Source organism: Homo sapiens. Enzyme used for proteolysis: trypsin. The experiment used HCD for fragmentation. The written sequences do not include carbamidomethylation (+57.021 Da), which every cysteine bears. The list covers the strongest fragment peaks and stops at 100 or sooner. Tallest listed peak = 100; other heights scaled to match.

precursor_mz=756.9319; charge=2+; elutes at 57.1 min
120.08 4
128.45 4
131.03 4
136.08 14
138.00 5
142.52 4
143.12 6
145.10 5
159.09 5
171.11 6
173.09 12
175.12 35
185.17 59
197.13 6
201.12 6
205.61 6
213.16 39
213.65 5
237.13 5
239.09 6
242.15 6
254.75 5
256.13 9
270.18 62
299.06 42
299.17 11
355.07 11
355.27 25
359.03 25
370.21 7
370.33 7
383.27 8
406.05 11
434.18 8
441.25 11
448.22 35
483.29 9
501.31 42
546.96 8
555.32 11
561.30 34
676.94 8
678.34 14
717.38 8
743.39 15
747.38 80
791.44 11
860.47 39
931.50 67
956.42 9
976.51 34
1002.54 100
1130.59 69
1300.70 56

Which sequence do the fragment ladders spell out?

Precursor (2+) at m/z 756.9319: neutral mass 1511.849 Da.

y series, C-terminal residue first, counted from water plus a proton (19.018):
y1 175.12: +156.10 = R
y? 448.22: +273.10 = maybe C(+57.02) + L/I, or S + W; order not shown
y? 561.30: +113.08 = L/I
y? 747.38: +186.08 = W
y? 860.47: +113.09 = L/I
y? 931.50: +71.03 = A
y? 1002.54: +71.04 = A
y? 1130.59: +128.05 = Q
y? 1300.70: +170.11 = maybe A + V, or G + L/I; order not shown
Subtracting the last y ion from MH+: 212.16 = maybe L/I + V; order not shown

b series read N-terminus first; origin at a proton (1.007):
b2 213.16: +212.15 = maybe L/I + V; order not shown
b3 270.18: +57.02 = G
b4 383.27: +113.09 = L/I

Together the steps give [212.15]GLQAALWL[273.10]R, with each open stretch written as its mass. Any L could be I.

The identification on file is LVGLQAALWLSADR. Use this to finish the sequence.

LV weighs 212.152, for the gap of 212.15.
SAD weighs 273.096, for the gap of 273.10.
The whole peptide comes to 1511.846 Da, against 1511.849 measured.

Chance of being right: 99%
Matched peaks:
| m/z | ion |
|---|---|
| 1002.54 | y9 |
| 747.38 | y6 |
| 1130.59 | y10 |
| 931.50 | y8 |
| 270.18 | b3 |
| 185.17 | a2 |
| 1300.70 | y12 |
| 860.47 | y7 |
| 213.16 | b2 |
| 448.22 | y4 |
| 175.12 | y1 |
| 561.30 | y5 |
| 355.27 | a4 |
| 299.17 | int. GLQ |
| 383.27 | b4 |
| 370.21 | int. GLQA |
| 171.11 | int. GL |
| 143.12 | int. GL-28 |
| 242.15 | int. LQ |
| 201.12 | int. LS |
| 159.09 | Imm-W |